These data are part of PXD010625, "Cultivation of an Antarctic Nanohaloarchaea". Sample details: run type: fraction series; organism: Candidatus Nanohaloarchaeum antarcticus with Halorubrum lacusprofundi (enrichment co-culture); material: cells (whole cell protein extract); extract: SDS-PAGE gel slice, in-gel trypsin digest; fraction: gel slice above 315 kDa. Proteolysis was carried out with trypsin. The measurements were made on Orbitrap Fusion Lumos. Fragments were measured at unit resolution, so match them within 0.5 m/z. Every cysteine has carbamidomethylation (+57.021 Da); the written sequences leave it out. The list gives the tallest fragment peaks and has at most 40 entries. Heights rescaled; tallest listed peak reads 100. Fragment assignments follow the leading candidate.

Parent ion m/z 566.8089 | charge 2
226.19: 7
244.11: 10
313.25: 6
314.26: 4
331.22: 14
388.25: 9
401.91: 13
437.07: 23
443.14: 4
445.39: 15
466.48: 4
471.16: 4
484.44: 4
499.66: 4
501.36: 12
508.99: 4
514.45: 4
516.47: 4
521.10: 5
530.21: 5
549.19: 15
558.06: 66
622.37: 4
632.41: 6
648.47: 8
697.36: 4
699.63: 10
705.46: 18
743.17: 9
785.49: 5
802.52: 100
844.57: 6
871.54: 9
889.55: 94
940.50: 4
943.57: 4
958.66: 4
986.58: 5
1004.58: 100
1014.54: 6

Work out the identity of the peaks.
388.25 [y3 +VNR], 501.36 [y4 +I], 648.47 [y5 +F], 705.46 [y6 +G], 802.52 [y7 +P], 401.91 [y7^2], 889.55 [y8 +S], 445.39 [y8^2], 1004.58 [y9 +D], 244.11 [b2 +KD], 331.22 [b3 +S], 632.41 [b6 +PGF], 844.57 [b8 +IV], 958.66 [b9 +N], 785.49 [y7-NH3], 871.54 [y8-H2O], 986.58 [y9-H2O], 226.19 [b2-H2O], 313.25 [b3-H2O], 940.50 [b9-H2O], 558.06 [precursor-H2O^2]

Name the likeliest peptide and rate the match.
KDSPGFIVNR - very strong, 99%

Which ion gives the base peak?
The peak at m/z 1004.58 comes from y9, that is, the last 9 residues (DSPGFIVNR), charge 1+.